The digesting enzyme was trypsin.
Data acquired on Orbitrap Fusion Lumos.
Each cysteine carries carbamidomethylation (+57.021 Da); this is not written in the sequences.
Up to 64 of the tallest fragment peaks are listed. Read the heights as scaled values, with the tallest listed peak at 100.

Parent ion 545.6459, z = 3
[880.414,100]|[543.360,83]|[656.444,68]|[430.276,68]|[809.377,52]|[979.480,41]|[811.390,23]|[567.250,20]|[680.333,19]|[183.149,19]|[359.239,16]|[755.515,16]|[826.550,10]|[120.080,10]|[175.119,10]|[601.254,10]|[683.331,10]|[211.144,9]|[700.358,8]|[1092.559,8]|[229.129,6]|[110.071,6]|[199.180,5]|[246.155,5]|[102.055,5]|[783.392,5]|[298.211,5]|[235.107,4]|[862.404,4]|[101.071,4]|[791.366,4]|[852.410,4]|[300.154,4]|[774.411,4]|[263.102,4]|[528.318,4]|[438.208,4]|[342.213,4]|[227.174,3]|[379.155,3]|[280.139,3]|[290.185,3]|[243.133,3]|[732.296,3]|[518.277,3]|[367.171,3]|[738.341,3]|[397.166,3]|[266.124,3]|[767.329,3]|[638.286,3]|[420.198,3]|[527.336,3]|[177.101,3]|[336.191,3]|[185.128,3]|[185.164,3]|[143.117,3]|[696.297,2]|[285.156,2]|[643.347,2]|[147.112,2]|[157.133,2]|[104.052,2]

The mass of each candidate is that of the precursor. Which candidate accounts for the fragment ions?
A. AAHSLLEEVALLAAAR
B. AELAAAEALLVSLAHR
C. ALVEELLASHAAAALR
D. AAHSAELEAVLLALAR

D = AAHSAELEAVLLALAR. b and y ions matched in the spectrum: 4 for A, 1 for B, 4 for C and 17 for D.

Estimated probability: 99%
Matched peaks:
880.414,b9
543.360,y5
656.444,y6
430.276,y4
809.377,b8
979.480,b10
567.250,b6
680.333,b7
359.239,y3
755.515,y7
826.550,y8
175.119,y1
1092.559,b11
229.129,y2-NH3
110.071,H immonium
199.180,int LL-CO
246.155,y2
102.055,E immonium
298.211,int LLA
862.404,b9-H2O
791.366,b8-H2O
300.154,int EAV
438.208,b5
342.213,y3-NH3
227.174,int LL
280.139,b3
243.133,int EL
367.171,b4
420.198,b5-H2O
185.128,int LA
157.133,int LA-CO